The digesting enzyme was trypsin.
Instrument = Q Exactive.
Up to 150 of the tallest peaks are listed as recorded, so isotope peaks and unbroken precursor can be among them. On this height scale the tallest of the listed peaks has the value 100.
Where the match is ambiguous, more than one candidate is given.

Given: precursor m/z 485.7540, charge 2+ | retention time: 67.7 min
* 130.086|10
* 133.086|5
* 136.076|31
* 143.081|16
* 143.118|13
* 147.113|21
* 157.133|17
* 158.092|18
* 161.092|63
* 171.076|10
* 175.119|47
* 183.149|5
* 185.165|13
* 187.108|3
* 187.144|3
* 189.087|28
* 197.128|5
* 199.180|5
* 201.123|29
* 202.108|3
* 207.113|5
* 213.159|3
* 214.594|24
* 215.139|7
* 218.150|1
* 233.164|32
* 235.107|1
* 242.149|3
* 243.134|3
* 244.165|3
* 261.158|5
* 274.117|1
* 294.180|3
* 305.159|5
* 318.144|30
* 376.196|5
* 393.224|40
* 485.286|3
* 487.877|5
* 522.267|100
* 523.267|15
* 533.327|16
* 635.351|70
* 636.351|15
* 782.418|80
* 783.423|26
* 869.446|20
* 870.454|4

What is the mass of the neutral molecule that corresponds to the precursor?
That works out to 969.493 Da: (m/z − 1.00728) × 2.

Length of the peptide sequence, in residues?
Residues: 8.

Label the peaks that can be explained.
y1 (175.119); y3 (393.224); y4 (522.267); y5 (635.351); y6 (782.418); y7 (869.446); b2 (189.087); y1-NH3 (158.092); y2-NH3 (305.159); y3-NH3 (376.196); b2-H2O (171.076); b3-H2O (318.144); a2 (161.092); int. SF-CO (207.113); int. LE-CO (215.139); int. FL-CO (233.164); int. SF (235.107); int. LE (243.134); int. FL (261.158); y4 isotope (523.267); y5 isotope (636.351); y6 isotope (783.423); y7 isotope (870.454)

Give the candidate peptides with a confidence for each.
#1 TSFLEAFR (0.99)